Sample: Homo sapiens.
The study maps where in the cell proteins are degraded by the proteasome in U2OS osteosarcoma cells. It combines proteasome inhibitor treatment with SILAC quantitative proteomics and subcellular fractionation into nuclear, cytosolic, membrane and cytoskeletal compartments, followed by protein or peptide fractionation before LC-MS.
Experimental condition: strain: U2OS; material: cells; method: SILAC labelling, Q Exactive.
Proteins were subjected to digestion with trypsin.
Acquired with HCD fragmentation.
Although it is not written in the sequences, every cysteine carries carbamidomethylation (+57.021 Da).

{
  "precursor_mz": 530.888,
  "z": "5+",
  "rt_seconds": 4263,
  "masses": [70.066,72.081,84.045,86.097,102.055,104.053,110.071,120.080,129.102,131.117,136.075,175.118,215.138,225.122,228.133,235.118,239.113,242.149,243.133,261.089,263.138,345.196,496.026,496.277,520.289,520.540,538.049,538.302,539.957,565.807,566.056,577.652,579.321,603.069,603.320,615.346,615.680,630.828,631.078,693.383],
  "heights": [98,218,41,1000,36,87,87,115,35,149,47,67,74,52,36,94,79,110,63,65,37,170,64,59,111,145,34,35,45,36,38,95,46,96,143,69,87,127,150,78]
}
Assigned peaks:
m/z 86.097: Imm-L/I
m/z 72.081: Imm-V
m/z 345.196: y5 2+
m/z 120.080: Imm-F
m/z 242.149: b2
m/z 70.066: Imm-P
m/z 577.652: y15 3+
m/z 235.118: internal PH
m/z 104.053: Imm-M
m/z 110.071: Imm-H
m/z 615.680: y16 3+ iso1
m/z 693.383: y18 3+
m/z 615.346: y16 3+
m/z 175.118: y1
m/z 261.089: internal ME
m/z 225.122: b2-NH3
m/z 539.957: y14 3+
m/z 84.045: Imm-E-H2O
m/z 102.055: Imm-E
m/z 228.133: internal LN
Proposed peptide: LQMEAPHIIVGTPGRVFDMLNRR 90%
Elemental formula: C116H192N36O31S2 | Monoisotopic mass: 2649.3996 Da | Explained intensity: 63% | Bonds covered: 7 of 22 | Source protein: Eukaryotic initiation factor 4A-I (EIF4A1, P60842) | Measured neutral mass: 2649.404 Da